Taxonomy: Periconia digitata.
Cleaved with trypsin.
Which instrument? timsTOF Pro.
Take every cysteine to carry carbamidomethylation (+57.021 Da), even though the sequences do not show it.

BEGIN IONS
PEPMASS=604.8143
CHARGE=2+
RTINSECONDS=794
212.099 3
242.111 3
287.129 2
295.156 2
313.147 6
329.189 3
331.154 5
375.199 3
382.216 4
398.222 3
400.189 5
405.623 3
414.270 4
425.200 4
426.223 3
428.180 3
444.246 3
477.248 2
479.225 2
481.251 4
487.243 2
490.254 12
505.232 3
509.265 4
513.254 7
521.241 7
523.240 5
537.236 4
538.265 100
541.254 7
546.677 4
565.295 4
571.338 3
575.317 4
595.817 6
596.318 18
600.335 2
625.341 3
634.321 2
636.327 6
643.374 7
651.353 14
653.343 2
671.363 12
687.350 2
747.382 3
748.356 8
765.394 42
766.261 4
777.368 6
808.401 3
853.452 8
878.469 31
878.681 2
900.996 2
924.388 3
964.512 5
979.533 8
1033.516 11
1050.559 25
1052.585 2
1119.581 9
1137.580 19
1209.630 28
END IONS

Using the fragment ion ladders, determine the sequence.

The precursor ion at m/z 604.8143 carries charge 2+, so its neutral mass is 1207.614 Da.

y series | from C-terminus | start H2O + H+ (19.018):
y(n) 538.265: +519.247 = a stretch of undetermined residues
y(n) 651.353: +113.088 = L/I
y(n) 765.394: +114.041 = N
y(n) 878.469: +113.075 = L/I
y(n) 979.533: +101.064 = T
y(n) 1050.559: +71.026 = A
y(n) 1137.580: +87.021 = S
Spacing between the final y ion and MH+: 71.04 = A

From the N-terminus, the b series, with one proton (1.007) as its origin:
b(n) 331.154: +330.147 = a stretch of undetermined residues
b(n) 444.246: +113.092 = L/I
b(n) 671.363: +227.117 = a gap consistent with L/I + N, or Q + V
From the last b ion to the whole peptide (MH+, less water): 519.25 = a stretch of undetermined residues

From these steps alone: ASATLNL[519.247]. Each L may be isoleucine.

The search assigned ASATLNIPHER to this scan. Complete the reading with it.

PHER accounts for the 519.247 gap (calc. 519.255).
Calculated mass 1207.631 Da; observed 1207.614 Da.

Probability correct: 99%
Peak annotations: y4 (538.265), y5 (651.353), y6 (765.394), y7 (878.469), y8 (979.533), y9 (1050.559), y10 (1137.580), b4 (331.154), b5 (444.246), b7 (671.363), y2-17 (287.129), y4-17 (521.241), y5-17 (634.321), y6-18 (747.382), y6-17 (748.356), y8-18^2 (481.251), y9-17 (1033.516), y10-18 (1119.581), b3-18 (212.099), b4-18 (313.147), b5-18 (426.223), b6-17 (541.254), b7-18 (653.343), a7 (643.374), precursor-18^2 (595.817), precursor-17^2 (596.318)